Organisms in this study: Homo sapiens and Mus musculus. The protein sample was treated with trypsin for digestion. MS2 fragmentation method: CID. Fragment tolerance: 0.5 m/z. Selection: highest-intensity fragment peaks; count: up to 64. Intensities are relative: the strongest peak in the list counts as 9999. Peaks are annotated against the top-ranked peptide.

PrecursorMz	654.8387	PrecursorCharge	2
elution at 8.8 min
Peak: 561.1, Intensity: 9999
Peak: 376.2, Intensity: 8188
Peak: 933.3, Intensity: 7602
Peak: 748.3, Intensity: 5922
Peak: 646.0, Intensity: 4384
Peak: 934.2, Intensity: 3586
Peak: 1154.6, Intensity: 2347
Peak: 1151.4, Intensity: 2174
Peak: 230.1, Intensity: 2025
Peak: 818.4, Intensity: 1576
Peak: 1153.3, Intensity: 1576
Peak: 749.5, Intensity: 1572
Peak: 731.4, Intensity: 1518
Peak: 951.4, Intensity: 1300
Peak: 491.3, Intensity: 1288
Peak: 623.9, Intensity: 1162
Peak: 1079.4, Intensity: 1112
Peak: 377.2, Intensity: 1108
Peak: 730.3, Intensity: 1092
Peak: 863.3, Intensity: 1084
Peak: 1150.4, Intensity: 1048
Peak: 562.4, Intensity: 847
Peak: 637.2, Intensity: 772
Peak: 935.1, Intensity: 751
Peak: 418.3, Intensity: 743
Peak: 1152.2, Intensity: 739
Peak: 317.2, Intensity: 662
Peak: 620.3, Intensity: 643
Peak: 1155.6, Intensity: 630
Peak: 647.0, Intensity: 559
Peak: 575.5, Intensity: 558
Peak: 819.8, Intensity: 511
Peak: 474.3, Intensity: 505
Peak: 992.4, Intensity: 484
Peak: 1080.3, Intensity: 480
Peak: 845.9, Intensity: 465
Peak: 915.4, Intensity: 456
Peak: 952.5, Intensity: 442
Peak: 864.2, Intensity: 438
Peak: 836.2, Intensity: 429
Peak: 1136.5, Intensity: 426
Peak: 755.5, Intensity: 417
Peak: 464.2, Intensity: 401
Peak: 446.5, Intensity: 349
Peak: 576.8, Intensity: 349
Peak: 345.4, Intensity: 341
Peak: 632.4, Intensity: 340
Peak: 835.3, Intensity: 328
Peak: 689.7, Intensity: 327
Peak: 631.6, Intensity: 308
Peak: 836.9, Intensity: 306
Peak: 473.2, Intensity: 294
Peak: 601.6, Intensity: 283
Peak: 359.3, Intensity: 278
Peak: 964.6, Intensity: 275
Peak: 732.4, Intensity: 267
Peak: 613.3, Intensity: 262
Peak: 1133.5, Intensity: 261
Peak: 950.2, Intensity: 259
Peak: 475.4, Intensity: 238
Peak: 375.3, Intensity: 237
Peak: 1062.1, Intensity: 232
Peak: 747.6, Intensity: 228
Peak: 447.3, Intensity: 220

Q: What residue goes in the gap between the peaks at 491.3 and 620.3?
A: The peaks are 129.0 apart, matching glutamate (E) with residue mass 129.0.

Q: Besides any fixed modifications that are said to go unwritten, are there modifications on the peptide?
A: Yes. Modification entry: a TMT 6/10/11-plex tag on the N-terminus and a TMT 6/10/11-plex tag on K7.

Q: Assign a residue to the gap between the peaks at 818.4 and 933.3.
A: Observed difference: 114.9. Matching residue: aspartate (D). Residue mass: 115.0.

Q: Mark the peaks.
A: 376.2 = y1; 491.3 = y2; 620.3 = y3; 748.3 = y4; 863.3 = y5; 992.4 = y6; 317.2 = b1; 561.1 = b3; 818.4 = b5; 933.3 = b6; 473.2 = y2-H2O; 474.3 = y2-NH3; 730.3 = y4-H2O; 731.4 = y4-NH3; 915.4 = b6-H2O; 418.3 = a2; 646.0 = prec-H2O++; 377.2 = y1 isotope; 732.4 = y4-NH3 isotope; 749.5 = y4 isotope; 864.2 = y5 isotope; 934.2 = b6 isotope

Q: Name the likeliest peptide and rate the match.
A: (tmt)-SEDQEDK(tmt)
Estimated confidence: very strong, 99%

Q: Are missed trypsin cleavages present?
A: Missed cleavages: none.

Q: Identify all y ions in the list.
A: y1, y2, y3, y4, y5 and y6.

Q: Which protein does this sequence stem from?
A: Son of sevenless homolog 1 (SOS1, Q07889, Homo sapiens), residues 364 to 370 (other genes whose proteins hold it: 1).

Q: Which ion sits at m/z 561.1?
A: m/z 561.1, ion b3, the first 3 residues (SED), charge 1+.